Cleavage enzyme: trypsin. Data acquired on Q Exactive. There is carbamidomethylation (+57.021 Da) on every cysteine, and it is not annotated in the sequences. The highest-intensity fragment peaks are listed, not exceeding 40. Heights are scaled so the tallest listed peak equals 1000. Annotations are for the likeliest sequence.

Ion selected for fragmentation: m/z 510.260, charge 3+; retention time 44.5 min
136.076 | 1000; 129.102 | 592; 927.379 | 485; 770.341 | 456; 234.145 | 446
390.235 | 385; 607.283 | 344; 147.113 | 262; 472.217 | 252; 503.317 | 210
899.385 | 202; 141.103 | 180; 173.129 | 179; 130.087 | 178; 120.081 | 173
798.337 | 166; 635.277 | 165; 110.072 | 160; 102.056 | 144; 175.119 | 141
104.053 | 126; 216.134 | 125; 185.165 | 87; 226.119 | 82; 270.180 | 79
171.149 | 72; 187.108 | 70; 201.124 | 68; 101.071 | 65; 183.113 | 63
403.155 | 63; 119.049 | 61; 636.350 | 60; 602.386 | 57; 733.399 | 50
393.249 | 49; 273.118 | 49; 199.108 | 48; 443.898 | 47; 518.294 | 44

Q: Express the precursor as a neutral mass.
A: Take the m/z, subtract 1.00728, multiply what remains by 3, and you get 1527.758 Da.

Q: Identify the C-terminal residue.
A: K (lysine).

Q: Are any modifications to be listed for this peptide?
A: No modification to report.

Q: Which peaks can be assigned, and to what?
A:
147.113,y1 +K
234.145,y2 +S
390.235,y4 +GV
503.317,y5 +L
602.386,y6 +V
472.217,b4
635.277,b5 +Y
798.337,b6 +Y
927.379,b7 +E
129.102,y1-H2O
130.087,y1-NH3
216.134,y2-H2O
187.108,y4-NH3^2
607.283,a5
770.341,a6
899.385,a7
270.180,internal VLG
102.056,imm. E
136.076,imm. Y

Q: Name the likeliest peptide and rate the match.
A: AERDYYEVLGVSK [high, 99%]

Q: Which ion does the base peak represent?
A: m/z 136.076 is imm. Y: the immonium ion of tyrosine.

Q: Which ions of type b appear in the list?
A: b4, b5, b6 and b7.

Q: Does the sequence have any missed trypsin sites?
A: 1 found, after R3.